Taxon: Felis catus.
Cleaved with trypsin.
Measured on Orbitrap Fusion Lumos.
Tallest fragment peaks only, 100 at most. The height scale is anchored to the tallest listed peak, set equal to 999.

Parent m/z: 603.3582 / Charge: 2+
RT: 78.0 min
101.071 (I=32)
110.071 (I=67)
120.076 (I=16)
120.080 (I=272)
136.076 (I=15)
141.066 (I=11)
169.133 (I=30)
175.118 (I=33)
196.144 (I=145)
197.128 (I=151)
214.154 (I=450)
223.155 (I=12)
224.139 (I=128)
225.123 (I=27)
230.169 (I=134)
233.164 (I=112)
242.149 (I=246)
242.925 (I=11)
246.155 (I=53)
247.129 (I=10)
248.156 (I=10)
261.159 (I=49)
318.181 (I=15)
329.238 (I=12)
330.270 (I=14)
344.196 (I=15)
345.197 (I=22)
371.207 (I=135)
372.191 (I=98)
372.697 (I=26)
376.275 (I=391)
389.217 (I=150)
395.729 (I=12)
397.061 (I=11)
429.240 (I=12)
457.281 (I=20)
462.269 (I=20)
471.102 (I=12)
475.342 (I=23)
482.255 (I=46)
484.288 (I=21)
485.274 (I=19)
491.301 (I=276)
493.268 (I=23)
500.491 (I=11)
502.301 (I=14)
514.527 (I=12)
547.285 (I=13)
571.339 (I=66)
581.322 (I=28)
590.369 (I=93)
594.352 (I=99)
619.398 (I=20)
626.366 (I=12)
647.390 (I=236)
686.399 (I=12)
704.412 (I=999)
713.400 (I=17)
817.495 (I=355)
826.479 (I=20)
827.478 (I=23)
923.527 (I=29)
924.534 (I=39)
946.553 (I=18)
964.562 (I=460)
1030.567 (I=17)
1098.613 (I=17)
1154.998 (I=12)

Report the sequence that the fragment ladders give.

The 2+ precursor ion, m/z 603.3582, has neutral mass 1204.702 Da.

y ions read from the C-terminal end; the starting point is water plus a proton (19.018):
y1 376.275: +357.257 = K(+229.16)
y2 491.301: +115.026 = D
y3 590.369: +99.068 = V
y4 647.390: +57.021 = G
y5 704.412: +57.022 = G
y6 817.495: +113.083 = L/I
y7 964.562: +147.067 = F
From: last y ion; to: whole peptide (MH+); difference: 241.15 = maybe L/I + Q; order not shown

b series, read from the N-terminus, starting from a proton (1.007):
b2 242.149: +241.142 = maybe L/I + Q; order not shown
b3 389.217: +147.068 = F
b4 502.301: +113.084 = L/I

So far the sequence reads [gap 241.142]FLGGVDK(tmt), with masses in place of the unread parts. Each L may be isoleucine.

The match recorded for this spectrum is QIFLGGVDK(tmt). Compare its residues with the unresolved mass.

QI accounts for the 241.142 gap (calc. 241.143).
Calculated mass 1204.702 Da; observed 1204.702 Da.

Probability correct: 99%
Peaks accounted for: y5+ at 704.41, y7+ at 964.56, a2+ at 214.15, y1+ at 376.28, y6+ at 817.50, y2+ at 491.30, F immonium at 120.08, b2+ at 242.15, y4+ at 647.39, b3+ at 389.22, b3-H2O+ at 371.21, whole tag at 230.17, b2-H2O+ at 224.14, int IF-CO at 233.16, precursor-H2O++ at 594.35, b3-NH3+ at 372.19, y3+ at 590.37, int IF at 261.16, a1+ at 101.07, b2-NH3+ at 225.12, b4-H2O+ at 484.29, b4-NH3+ at 485.27, y7-H2O+ at 946.55, int FLG at 318.18, y5-NH3++ at 344.20, b4+ at 502.30, y5-H2O+ at 686.40